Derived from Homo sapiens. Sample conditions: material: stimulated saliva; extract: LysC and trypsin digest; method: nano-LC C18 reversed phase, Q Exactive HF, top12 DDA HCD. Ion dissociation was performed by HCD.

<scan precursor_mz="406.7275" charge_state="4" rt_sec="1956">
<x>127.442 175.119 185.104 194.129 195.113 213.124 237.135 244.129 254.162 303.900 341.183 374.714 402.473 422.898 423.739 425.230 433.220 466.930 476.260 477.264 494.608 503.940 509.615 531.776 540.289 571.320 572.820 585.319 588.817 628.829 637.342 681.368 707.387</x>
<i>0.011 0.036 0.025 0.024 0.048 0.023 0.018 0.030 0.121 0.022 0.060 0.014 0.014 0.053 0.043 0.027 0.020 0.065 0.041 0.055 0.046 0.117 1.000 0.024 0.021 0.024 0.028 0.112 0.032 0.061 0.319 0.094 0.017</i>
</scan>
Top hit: PPRPPQGGRPSRPPQ
Match confidence: 99%
Modifications: none
Theoretical neutral mass: 1622.8754 Da
Mass error: +3.4 ppm
Intensity explained: 74%
Fragment annotation:
ion	m/z
b(2)	195.113
y(2)	244.129
int. PR	254.162
y(3)	341.183
prec-17^4	402.473
y(12)^3	425.230
y(9)^2	476.260
y(13)^3	477.264
y(14)^3	509.615
y(10)-17^2	531.776
y(10)^2	540.289
y(11)^2	588.817
y(12)-17^2	628.829
y(12)^2	637.342
y(6)	681.368